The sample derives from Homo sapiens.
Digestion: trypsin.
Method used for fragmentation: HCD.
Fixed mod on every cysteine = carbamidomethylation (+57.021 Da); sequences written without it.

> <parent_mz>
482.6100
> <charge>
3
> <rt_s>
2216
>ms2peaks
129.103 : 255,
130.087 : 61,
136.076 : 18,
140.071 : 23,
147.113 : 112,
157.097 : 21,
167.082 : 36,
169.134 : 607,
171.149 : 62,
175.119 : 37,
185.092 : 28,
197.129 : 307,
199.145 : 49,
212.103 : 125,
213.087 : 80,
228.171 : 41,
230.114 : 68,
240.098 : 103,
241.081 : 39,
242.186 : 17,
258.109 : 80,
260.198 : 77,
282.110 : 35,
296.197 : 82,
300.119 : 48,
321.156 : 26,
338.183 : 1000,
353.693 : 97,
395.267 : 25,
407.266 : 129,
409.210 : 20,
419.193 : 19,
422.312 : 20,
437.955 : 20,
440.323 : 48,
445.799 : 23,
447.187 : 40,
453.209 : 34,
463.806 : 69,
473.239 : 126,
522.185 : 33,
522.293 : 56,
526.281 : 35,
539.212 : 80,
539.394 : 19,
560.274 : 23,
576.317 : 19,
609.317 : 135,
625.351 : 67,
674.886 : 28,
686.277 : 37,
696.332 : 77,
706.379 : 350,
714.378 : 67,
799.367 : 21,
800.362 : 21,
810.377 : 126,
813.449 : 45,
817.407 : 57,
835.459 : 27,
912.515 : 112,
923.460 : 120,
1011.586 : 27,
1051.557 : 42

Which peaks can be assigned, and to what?
int GV-CO = 129.103, imm(Y) = 136.076, int GV = 157.097, a2 = 169.134, int VV-CO = 171.149, y1 = 175.119, b2 = 197.129, int VV = 199.145, int VK = 228.171, int KL = 242.186, b3 = 296.197, y2-NH3 = 321.156, y2 = 338.183, b4 = 395.267, int VVKL = 440.323, y3 = 453.209, y9^2+ = 526.281, y11^2+ = 625.351, y12^2+ = 674.886, y6 = 696.332, y7 = 810.377, y8 = 923.460, y9 = 1051.557

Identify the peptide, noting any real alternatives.
PVVVKLNSGVDYR (confidence 0.99)